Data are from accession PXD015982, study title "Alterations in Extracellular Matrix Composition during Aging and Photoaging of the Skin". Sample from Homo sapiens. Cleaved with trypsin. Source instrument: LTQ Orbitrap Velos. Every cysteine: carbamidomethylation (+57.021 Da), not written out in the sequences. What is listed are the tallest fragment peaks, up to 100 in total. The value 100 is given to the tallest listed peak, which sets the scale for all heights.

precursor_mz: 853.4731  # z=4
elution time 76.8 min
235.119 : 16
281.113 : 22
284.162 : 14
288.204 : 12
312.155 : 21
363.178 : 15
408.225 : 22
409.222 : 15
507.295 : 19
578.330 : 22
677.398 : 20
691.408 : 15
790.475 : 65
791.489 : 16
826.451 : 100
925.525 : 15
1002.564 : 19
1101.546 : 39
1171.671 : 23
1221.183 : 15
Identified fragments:
y7: 826.451
y8: 925.525
y10: 1171.671
b7: 691.408
b8: 790.475
b10: 1002.564
internal PH: 235.119
internal VPD: 312.155
internal PHQ: 363.178
internal PPNV: 408.225
internal PPNVVA: 578.330
Matches:
1. LPPNVVAVPDVVQAAEDADILIFVVPHQFIGK: 60%